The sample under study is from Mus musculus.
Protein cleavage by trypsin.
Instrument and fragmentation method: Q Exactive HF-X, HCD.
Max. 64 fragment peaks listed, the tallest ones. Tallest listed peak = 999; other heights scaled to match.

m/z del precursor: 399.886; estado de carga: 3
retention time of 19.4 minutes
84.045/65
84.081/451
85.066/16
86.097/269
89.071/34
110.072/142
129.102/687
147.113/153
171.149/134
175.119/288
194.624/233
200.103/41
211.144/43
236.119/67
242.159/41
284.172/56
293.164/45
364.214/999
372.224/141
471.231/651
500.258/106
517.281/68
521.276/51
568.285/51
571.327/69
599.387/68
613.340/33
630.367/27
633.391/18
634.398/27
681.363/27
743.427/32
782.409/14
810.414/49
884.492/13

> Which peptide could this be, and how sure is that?
* AQRDPLEGRR - 99%

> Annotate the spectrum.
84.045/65 imm E-H2O
84.081/451 ?
85.066/16 ?
86.097/269 imm L/I
89.071/34 ?
110.072/142 ?
129.102/687 ?
147.113/153 ?
171.149/134 ?
175.119/288 y_1
194.624/233 y_3++
200.103/41 b_2
211.144/43 PL internal
236.119/67 b_4++
242.159/41 ?
284.172/56 ?
293.164/45 ?
364.214/999 y_6++
372.224/141 ?
471.231/651 b_4
500.258/106 y_4-NH3
517.281/68 y_4
521.276/51 ?
568.285/51 b_5
571.327/69 ?
599.387/68 ?
613.340/33 y_5-NH3
630.367/27 y_5
633.391/18 ?
634.398/27 ?
681.363/27 b_6
743.427/32 ?
782.409/14 ?
810.414/49 b_7
884.492/13 ?

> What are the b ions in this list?
b2, b4, b5, b6 and b7.

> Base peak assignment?
Identity of m/z 364.214: y_6++ - the last 6 residues (PLEGRR), charge 2+.